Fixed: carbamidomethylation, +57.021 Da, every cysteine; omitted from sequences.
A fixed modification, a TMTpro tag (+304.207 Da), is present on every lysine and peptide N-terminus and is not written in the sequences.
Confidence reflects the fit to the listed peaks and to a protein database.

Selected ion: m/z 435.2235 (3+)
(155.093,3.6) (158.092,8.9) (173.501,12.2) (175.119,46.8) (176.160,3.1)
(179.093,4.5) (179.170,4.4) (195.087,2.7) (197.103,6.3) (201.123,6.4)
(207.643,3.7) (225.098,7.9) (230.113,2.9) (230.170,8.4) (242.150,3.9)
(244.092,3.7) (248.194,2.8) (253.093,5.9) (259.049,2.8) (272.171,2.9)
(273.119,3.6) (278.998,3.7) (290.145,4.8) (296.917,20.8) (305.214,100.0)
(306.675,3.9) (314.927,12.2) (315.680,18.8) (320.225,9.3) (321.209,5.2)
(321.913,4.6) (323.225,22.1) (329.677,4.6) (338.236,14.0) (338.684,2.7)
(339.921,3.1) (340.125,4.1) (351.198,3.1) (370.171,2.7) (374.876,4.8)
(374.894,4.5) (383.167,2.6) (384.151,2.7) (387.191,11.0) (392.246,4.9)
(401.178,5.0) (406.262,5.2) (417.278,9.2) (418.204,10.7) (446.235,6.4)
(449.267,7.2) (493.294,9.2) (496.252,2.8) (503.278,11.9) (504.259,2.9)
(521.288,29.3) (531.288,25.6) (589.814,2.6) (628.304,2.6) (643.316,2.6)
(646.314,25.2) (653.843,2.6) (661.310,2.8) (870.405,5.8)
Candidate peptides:
  ESHDLQDR, confident
Theoretical neutral mass: 1302.6489 Da | Order taken from the database: none
Ion assignments:
(155.093,3.6)[unassigned] (158.092,8.9)[y1-NH3] (173.501,12.2)[unassigned] (175.119,46.8)[y1] (176.160,3.1)[unassigned]
(179.093,4.5)[unassigned] (179.170,4.4)[unassigned] (195.087,2.7)[unassigned] (197.103,6.3)[unassigned] (201.123,6.4)[unassigned]
(207.643,3.7)[unassigned] (225.098,7.9)[unassigned] (230.113,2.9)[unassigned] (230.170,8.4)[unassigned] (242.150,3.9)[unassigned]
(244.092,3.7)[unassigned] (248.194,2.8)[unassigned] (253.093,5.9)[unassigned] (259.049,2.8)[unassigned] (272.171,2.9)[unassigned]
(273.119,3.6)[y2-NH3] (278.998,3.7)[unassigned] (290.145,4.8)[y2] (296.917,20.8)[unassigned] (305.214,100.0)[whole tag]
(306.675,3.9)[unassigned] (314.927,12.2)[unassigned] (315.680,18.8)[unassigned] (320.225,9.3)[unassigned] (321.209,5.2)[unassigned]
(321.913,4.6)[unassigned] (323.225,22.1)[unassigned] (329.677,4.6)[b3++] (338.236,14.0)[unassigned] (338.684,2.7)[unassigned]
(339.921,3.1)[unassigned] (340.125,4.1)[internal SHD] (351.198,3.1)[unassigned] (370.171,2.7)[unassigned] (374.876,4.8)[unassigned]
(374.894,4.5)[unassigned] (383.167,2.6)[unassigned] (384.151,2.7)[unassigned] (387.191,11.0)[b4++] (392.246,4.9)[unassigned]
(401.178,5.0)[y3-NH3] (406.262,5.2)[a1] (417.278,9.2)[unassigned] (418.204,10.7)[y3] (446.235,6.4)[unassigned]
(449.267,7.2)[unassigned] (493.294,9.2)[a2] (496.252,2.8)[unassigned] (503.278,11.9)[b2-H2O] (504.259,2.9)[unassigned]
(521.288,29.3)[b2] (531.288,25.6)[y4] (589.814,2.6)[unassigned] (628.304,2.6)[y5-H2O] (643.316,2.6)[unassigned]
(646.314,25.2)[y5] (653.843,2.6)[unassigned] (661.310,2.8)[unassigned] (870.405,5.8)[y7]

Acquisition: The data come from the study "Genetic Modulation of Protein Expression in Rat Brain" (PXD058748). Source species: Rattus norvegicus. The sample: material: whole brain. Digestion enzyme: trypsin. Note that the data were acquired on Orbitrap Fusion with HCD fragmentation.